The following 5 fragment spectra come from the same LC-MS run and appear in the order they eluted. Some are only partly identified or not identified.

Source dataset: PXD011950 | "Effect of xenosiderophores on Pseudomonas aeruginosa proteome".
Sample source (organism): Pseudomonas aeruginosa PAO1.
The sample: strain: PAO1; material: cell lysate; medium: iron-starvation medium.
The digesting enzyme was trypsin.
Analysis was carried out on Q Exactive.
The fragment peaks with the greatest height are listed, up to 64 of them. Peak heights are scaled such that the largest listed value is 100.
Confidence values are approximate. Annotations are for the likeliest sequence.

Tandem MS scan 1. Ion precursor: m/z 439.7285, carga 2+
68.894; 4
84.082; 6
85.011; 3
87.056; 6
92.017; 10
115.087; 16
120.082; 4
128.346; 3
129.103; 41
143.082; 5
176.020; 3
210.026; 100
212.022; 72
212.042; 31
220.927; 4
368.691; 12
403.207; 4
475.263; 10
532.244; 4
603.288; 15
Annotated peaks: 403.207 y4, 532.244 y5 +E, 603.288 y6 +A, 84.082 imm. K-NH3, 87.056 imm. N, 120.082 imm. F
Peptide call: FKAEGNGR (probable, 85%); alternatively anything else (outside chance, 15%)
PTMs: none | Formula: C37H59N13O12 | Monoisotopic mass: 877.4406 Da | Protein: Glyceraldehyde-3-phosphate dehydrogenase-like protein (gap2, Q02PG5) | Protein positions: 79-86 | Precursor neutral mass: 877.442 Da

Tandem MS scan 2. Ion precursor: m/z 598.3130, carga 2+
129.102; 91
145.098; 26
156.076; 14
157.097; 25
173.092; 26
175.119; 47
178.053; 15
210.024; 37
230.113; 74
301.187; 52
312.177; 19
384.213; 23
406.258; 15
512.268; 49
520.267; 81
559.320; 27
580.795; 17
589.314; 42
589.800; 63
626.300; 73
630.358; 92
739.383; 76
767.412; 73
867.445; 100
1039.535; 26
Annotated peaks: 156.076 y1 +H, 312.177 y2 +R, 626.300 y5 +QAD, 739.383 y6 +L, 867.445 y7 +Q, 512.268 y9++ +GV, 173.092 b2 +TA, 230.113 b3 +G, 145.098 a2, 589.800 precursor-NH3++, 129.102 internal GV-CO, 157.097 internal GV
Peptide call: TAGVQLQADRH (secure, 98%)
PTMs: none | Formula: C49H82N18O17 | Monoisotopic mass: 1194.6105 Da | Protein: Probable major facilitator superfamily (MFS) transporter (PA1316, Q9I428) | Protein positions: 503-513 | Precursor neutral mass: 1194.611 Da

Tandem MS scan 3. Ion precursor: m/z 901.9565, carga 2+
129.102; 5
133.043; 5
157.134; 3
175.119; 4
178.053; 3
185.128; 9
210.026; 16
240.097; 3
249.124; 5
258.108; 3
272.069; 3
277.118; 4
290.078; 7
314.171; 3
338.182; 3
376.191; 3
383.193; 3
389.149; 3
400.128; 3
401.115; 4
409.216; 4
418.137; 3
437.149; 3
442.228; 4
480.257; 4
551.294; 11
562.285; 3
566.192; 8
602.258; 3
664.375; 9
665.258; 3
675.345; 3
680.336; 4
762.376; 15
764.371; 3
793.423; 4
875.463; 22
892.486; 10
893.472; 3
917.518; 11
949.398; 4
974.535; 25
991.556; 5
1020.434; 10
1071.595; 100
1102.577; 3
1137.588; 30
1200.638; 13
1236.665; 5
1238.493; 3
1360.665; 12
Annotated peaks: 175.119 y1 +R, 338.182 y2 +Y, 409.216 y3 +A, 480.257 y4 +A, 551.294 y5 +A, 664.375 y6 +I, 917.518 y9 +PGV, 974.535 y10 +G, 1071.595 y11 +P, 1200.638 y12 +E, 1360.665 y13 +C(cam), 185.128 b2 +AL, 314.171 b3 +E, 442.228 b4 +Q, 602.258 b5 +C(cam), 157.134 a2, 240.097 internal EQ-H2O, 258.108 internal EQ, 272.069 internal C(cam)E-H2O, 290.078 internal C(cam)E, 400.128 internal EQC(cam)-H2O, 418.137 internal EQC(cam), 133.043 imm. C(cam)
Peptide call: ALEQC(cam)EPGPGVIAAAYR selected as M+1 (probable, 90%)
PTMs: carbamidomethylation on C5 | Formula: C78H124N22O25S | Monoisotopic mass: 1800.8829 Da | Precursor neutral mass: 1801.898 Da (M+1 peak)

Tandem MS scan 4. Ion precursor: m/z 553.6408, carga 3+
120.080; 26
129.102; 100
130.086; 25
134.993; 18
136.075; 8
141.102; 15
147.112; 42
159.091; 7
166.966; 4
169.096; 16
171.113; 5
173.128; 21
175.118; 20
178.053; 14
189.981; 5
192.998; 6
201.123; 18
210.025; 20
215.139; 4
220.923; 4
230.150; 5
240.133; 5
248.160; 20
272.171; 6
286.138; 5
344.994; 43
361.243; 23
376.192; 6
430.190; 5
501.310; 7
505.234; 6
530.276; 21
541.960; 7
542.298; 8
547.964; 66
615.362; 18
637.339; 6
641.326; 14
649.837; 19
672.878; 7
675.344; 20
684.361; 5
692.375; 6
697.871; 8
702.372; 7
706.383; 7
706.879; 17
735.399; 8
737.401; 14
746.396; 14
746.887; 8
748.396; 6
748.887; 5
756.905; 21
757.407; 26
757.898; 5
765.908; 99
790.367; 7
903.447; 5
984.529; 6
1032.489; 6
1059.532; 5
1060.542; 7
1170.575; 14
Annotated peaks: -
Peptide call: unassigned
Precursor neutral mass: 1657.901 Da

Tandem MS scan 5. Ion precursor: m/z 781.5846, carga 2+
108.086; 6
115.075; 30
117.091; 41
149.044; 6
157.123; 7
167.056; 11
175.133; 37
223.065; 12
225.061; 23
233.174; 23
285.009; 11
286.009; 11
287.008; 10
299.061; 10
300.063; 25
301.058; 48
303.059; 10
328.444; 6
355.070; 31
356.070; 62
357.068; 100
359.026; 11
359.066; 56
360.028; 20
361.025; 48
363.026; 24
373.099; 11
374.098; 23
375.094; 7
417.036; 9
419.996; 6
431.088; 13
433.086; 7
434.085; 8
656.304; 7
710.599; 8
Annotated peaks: -
Peptide call: no peptide assigned
Precursor neutral mass: 1561.155 Da